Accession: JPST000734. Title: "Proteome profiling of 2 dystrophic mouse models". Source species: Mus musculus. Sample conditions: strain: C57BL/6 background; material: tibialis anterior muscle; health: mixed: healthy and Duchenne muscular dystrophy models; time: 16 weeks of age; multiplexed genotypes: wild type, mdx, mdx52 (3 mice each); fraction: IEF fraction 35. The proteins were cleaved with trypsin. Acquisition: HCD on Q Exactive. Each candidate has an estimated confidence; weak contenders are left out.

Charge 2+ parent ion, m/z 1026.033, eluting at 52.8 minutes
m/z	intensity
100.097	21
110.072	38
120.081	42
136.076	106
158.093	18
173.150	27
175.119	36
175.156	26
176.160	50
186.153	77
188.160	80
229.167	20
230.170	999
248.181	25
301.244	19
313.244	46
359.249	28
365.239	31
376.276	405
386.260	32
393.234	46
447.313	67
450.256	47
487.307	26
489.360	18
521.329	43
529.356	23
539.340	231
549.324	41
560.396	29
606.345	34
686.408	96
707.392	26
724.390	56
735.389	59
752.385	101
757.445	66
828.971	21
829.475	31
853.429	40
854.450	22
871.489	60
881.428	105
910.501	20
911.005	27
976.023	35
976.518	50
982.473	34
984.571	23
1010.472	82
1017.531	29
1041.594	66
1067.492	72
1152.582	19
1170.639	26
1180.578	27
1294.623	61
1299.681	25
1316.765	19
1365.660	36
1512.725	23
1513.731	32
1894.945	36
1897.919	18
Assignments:
| m/z | ion |
|---|---|
| 230.170 | intact tag |
| 376.276 | y1+ |
| 539.340 | y2+ |
| 136.076 | immonium Y |
| 881.428 | b4+ |
| 752.385 | b3+ |
| 686.408 | y3+ |
| 1010.472 | b5+ |
| 1067.492 | b6+ |
| 1041.594 | y7+ |
| 757.445 | y4+ |
| 1294.623 | b8+ |
| 871.489 | y5+ |
| 724.390 | a3+ |
| 521.329 | y2-H2O+ |
| 120.081 | immonium F |
| 853.429 | a4+ |
| 1365.660 | b9+ |
| 982.473 | a5+ |
| 1513.731 | b10+ isotope |
| 359.249 | y1-NH3+ |
| 1180.578 | b7+ |
| 1170.639 | y8+ |
| 1299.681 | y9+ |
| 984.571 | y6+ |
| 1512.725 | b10+ |
| 1152.582 | a7+ |
Potential peptides:
1. [TMT6plex]-MYK[Succinyl]EEGLNAFYK[TMT6plex]	high, 85%
Calculated mass: 2050.0487 Da; Explained intensity: 70%; Backbone bonds with an ion: 9 of 11; Measured neutral mass: 2050.051 Da